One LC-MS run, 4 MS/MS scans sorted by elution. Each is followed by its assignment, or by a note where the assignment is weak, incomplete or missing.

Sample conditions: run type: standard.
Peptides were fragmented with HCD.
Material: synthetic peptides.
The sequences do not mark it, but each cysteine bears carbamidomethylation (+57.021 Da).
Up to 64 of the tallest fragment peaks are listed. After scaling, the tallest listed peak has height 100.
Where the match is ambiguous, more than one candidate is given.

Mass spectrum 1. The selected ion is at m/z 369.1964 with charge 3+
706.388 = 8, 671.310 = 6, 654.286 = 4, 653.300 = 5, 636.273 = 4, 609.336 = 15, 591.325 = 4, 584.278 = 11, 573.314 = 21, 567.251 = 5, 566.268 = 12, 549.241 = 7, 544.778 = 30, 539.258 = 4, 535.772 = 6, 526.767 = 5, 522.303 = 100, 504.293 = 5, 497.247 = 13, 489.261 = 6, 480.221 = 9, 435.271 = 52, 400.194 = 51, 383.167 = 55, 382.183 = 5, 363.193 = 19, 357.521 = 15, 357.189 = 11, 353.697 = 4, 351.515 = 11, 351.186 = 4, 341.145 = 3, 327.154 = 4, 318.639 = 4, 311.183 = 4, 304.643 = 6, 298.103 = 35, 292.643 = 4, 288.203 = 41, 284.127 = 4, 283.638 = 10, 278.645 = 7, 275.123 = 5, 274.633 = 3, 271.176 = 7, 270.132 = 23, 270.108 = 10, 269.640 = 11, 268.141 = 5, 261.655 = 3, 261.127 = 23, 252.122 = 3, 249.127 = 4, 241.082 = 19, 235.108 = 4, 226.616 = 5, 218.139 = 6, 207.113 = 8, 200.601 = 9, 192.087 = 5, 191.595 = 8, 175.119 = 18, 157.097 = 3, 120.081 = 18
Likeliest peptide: QRDPSSFLR (prob. 0.99)
Calculated mass: 1104.5676 Da | Matched intensity: 66% | Neutral mass: 1104.567 Da
Ions assigned: 522.303: y4+; 383.167: b3-NH3+; 435.271: y3+; 400.194: b3+; 288.203: y2+; 363.193: precursor-H2O+++; 175.119: y1+; 120.081: imm(F); 609.336: y5+; 497.247: b4+; 566.268: b5-H2O+; 584.278: b5+; 283.638: b5-H2O++; 200.601: b3++; 480.221: b4-NH3+; 207.113: internal-SF-CO; 191.595: b3-H2O++; 706.388: y6+; 271.176: y2-NH3+; 218.139: y3++; 489.261: y8++; 671.310: b6+; 382.183: b3-H2O+; 653.300: b6-H2O+; 567.251: b5-NH3+; 504.293: y4-H2O+; 192.087: b3-NH3++; 268.141: b2-NH3+; 284.127: b5-NH3++; 591.325: y5-H2O+; 235.108: internal-SF; 353.697: y6++; 327.154: b6-H2O++; 249.127: b4++; 292.643: b5++; 654.286: b6-NH3+; 261.655: y4++

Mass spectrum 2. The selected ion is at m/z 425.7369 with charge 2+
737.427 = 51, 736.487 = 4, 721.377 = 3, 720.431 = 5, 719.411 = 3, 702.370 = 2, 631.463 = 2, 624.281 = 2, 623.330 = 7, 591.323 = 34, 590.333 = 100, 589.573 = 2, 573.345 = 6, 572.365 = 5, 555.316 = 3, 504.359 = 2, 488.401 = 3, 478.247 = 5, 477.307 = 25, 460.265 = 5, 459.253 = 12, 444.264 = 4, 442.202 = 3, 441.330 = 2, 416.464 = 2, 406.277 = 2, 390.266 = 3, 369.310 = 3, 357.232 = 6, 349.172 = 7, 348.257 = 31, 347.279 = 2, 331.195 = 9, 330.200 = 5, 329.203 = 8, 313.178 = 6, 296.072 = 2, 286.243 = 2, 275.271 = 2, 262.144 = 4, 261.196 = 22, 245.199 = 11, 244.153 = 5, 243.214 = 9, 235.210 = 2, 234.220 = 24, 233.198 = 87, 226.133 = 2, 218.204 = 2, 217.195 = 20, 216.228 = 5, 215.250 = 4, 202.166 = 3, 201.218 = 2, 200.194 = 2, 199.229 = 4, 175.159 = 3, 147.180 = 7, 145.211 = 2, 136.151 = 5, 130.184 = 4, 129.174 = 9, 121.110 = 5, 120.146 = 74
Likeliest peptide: LFLENSK (prob. 0.60); else something else (prob. 0.40)
Neutral mass: 849.459 Da
Ions assigned: -

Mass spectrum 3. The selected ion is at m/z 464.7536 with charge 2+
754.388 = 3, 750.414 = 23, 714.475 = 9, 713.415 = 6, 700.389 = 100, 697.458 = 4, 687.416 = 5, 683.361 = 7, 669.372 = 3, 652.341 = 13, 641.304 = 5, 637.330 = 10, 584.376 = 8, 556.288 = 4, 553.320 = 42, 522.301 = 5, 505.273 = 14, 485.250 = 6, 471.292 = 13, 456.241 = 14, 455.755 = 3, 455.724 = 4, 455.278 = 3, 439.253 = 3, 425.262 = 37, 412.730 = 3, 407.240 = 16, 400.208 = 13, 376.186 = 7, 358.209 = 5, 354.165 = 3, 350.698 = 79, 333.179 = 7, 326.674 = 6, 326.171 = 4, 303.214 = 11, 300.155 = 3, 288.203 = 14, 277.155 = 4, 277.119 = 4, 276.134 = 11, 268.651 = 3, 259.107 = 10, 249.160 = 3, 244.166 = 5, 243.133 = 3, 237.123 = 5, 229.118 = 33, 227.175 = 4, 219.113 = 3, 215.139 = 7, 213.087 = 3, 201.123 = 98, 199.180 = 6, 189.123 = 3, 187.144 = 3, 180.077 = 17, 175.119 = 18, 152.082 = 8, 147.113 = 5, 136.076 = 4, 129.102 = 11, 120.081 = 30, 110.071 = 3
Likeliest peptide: DIFQHLR (prob. 0.99)
Calculated mass: 927.4926 Da | Matched intensity: 63% | Neutral mass: 927.493 Da
Ions assigned: 700.389: y5+; 201.123: a2+; 350.698: y5++; 553.320: y4+; 425.262: y3+; 229.118: b2+; 120.081: imm(F); 175.119: y1+; 407.240: y6++; 288.203: y2+; 456.241: precursor-NH3++; 276.134: internal-FQ; 376.186: b3+; 683.361: y5-NH3+; 641.304: b5+; 110.071: imm(H); 754.388: b6+; 268.651: y4-NH3++

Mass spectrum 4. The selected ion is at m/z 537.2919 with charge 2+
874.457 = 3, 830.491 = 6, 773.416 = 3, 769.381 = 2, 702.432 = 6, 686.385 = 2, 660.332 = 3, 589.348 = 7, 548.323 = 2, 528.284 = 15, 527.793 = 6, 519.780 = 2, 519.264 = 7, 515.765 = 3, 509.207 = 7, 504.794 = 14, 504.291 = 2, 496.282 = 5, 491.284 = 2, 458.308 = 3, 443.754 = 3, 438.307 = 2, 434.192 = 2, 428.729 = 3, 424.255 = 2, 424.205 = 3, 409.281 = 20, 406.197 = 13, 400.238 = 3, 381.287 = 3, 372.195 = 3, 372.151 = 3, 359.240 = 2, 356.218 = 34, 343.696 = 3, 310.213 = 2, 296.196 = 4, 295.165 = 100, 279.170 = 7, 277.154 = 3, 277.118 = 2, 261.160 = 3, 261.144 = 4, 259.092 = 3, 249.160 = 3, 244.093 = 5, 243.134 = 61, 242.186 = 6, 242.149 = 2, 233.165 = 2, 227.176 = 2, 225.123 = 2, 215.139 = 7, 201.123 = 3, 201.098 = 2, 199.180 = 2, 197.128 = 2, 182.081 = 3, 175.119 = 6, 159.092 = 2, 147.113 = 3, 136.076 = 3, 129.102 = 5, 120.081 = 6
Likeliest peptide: DQQLMVALR (prob. 0.90)
Calculated mass: 1072.5699 Da | Matched intensity: 12% | Neutral mass: 1072.569 Da
Ions assigned: 528.284: precursor-H2O++; 589.348: y5+; 830.491: y7+; 175.119: y1+; 702.432: y6+; 244.093: b2+; 458.308: y4+; 372.151: b3+; 359.240: y3+